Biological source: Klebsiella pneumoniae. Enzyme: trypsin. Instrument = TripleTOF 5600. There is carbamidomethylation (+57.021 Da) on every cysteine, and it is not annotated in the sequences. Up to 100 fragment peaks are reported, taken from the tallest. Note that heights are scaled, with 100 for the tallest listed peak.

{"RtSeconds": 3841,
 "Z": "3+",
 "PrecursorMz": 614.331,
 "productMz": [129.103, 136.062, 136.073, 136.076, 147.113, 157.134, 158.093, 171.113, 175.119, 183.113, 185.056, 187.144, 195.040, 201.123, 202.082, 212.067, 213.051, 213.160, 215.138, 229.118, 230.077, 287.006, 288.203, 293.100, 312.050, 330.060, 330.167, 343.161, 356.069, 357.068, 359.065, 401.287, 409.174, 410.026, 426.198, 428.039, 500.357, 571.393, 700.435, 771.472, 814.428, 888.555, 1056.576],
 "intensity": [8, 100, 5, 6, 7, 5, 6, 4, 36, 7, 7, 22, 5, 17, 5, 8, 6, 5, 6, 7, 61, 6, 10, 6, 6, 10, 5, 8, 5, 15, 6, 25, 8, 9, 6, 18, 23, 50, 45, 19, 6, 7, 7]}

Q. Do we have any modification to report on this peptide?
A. No, none.

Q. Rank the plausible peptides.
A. DNITLDLGNNAEAVILR
Confidence: 0.99

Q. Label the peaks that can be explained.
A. 158.093 y1-NH3, 171.113 internal LG, 175.119 y1, 187.144 internal IT-CO, 201.123 internal LD-CO, 202.082 a2, 212.067 b2-H2O, 213.051 b2-NH3, 213.160 internal VI, 215.138 internal IT, 229.118 internal LD, 230.077 b2, 288.203 y2, 330.167 internal TLD, 343.161 b3, 401.287 y3, 426.198 b4-H2O, 500.357 y4, 571.393 y5, 700.435 y6, 771.472 y7, 1056.576 y10

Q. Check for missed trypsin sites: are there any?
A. No site was missed.